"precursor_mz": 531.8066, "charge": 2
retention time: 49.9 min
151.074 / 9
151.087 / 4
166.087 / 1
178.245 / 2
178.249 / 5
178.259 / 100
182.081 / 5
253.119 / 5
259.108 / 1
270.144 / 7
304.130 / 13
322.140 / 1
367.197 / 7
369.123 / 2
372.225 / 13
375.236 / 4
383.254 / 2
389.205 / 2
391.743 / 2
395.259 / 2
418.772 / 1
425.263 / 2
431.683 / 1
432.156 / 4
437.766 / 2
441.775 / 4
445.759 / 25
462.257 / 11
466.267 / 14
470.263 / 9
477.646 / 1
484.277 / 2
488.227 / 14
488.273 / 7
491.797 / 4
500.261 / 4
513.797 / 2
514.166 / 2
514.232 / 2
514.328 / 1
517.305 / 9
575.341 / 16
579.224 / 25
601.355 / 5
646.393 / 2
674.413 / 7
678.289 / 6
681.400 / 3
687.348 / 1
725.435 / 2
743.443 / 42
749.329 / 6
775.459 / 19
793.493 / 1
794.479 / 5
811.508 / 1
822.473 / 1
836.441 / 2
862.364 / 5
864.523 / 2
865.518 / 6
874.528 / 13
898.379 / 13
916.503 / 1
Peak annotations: b_3-H2O at 270.144, b_4 at 389.205, y_8 2+ at 437.766, y_4 at 462.257, b_5-H2O at 470.263, b_5 at 488.273, y_5 at 575.341, b_6 at 601.355, y_6 at 674.413, y_7 at 775.459, y_8 at 874.528, b_9 at 916.503
Leading candidate: STVTVLDLSK
Confidence: 99%
Not ruled out: none
PTMs: none | Formula: C46H83N11O17 | Theoretical neutral mass: 1061.5968 Da | Error: +1.7 ppm | Intensity explained: 20% | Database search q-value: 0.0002

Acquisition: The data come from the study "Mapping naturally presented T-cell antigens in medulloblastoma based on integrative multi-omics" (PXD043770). Sample species: Homo sapiens. Tissue lysed in CHAPS buffer; HLA-I (W6/32) and HLA-II (Tü39/L243) immunoaffinity purification, TFA elution, ultrafiltration; some ZipTip C18 desalted, others direct injection; label-free DDA on Orbitrap Fusion Lumos. Sample conditions: material: brain tumor tissue; clinical group: medulloblastoma; extract: HLA class I immunoprecipitation (W6/32). The workflow contained no protease digestion step. These are CID spectra acquired on Orbitrap Fusion Lumos.